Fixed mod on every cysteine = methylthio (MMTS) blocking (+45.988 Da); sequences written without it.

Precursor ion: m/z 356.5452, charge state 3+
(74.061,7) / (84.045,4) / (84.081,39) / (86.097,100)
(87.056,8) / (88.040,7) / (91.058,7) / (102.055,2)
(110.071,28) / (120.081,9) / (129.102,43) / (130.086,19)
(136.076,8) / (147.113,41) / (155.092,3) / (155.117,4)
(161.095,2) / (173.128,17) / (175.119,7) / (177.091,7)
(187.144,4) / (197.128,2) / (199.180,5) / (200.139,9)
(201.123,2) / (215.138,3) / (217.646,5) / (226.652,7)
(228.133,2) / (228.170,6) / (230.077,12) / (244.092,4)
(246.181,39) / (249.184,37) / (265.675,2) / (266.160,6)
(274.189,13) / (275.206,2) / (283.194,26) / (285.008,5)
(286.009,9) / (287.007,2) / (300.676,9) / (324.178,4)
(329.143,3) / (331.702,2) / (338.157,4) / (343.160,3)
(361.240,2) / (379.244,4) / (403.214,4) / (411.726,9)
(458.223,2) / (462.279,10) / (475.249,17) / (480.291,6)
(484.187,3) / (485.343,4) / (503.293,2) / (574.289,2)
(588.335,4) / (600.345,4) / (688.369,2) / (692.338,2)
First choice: HKLTINDVK (confidence 0.99)
Elemental formula: C47H82N14O14; Precursor mass error: +0.3 ppm; From protein: Tryptophan--tRNA ligase, cytoplasmic (WRS1, Q12109); Residues: 152-160; Protein's organism: Saccharomyces cerevisiae; Observed mass: 1066.614 Da; Stretches of unproven order: H1-K2, N6-D7
Labelled peaks:
74.061	y(1)^2+
84.081	imm(K-17)
86.097	imm(L/I)
87.056	imm(N)
88.040	imm(D)
110.071	imm(H)
129.102	y(1)-18
130.086	y(1)-17
147.113	y(1)
187.144	int(LT-28)
197.128	int(LT-18)
200.139	int(IN-28)
215.138	int(LT)
228.133	int(IN)
228.170	y(2)-18
230.077	int(ND)
246.181	y(2)
266.160	b(2)
329.143	int(NDV)
343.160	int(IND)
379.244	b(3)
403.214	b(7)-17^2+
411.726	b(7)^2+
458.223	y(4)-17
462.279	b(4)-18
475.249	y(4)
480.291	b(4)
588.335	y(5)

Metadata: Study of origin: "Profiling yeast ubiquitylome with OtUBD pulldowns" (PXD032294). Biological source: Saccharomyces cerevisiae. Recorded for this sample: material: whole cell lysate, affinity pulldown eluate; medium: YPD; time: mid-exponential phase. The enzyme used for digestion was trypsin. Measured on Q Exactive.